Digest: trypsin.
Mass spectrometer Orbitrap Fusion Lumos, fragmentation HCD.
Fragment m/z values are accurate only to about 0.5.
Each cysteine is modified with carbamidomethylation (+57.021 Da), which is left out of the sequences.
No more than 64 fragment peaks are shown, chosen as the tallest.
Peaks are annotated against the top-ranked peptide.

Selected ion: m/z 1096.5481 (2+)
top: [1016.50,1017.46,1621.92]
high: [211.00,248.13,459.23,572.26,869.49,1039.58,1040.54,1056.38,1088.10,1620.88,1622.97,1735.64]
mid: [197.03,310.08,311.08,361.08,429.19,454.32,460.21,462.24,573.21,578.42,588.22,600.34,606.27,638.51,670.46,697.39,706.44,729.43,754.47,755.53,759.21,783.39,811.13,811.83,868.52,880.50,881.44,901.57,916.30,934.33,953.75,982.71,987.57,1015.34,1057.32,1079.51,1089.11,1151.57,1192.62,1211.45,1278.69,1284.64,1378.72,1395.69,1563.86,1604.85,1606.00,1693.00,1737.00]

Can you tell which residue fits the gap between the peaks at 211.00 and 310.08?
The observed gap, 99.08, agrees with the residue mass of valine (V), 99.07.

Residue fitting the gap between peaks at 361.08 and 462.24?
The separation is 101.16, consistent with threonine (T) at residue mass 101.05.

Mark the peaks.
248.13: y(2), 361.08: y(3), 462.24: y(4), 754.47: y(6), 869.49: y(7), 1039.58: y(9), 1620.88: y(14), 811.13: y(14)²⁺, 1735.64: y(15), 868.52: y(15)²⁺, 211.00: b(2), 310.08: b(3), 572.26: b(5), 783.39: b(7), 1278.69: y(11)-NH3, 880.50: b(8)-NH3, 1192.62: b(11)-H2O, 429.19: a(4), 755.53: a(7), 982.71: y(8) or y(17)-H2O²⁺, 1621.92: y(14) iso1

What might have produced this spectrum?
LPVFDPNNQQGIDYETLTK 99%

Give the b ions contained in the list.
b2, b3, b5 and b7.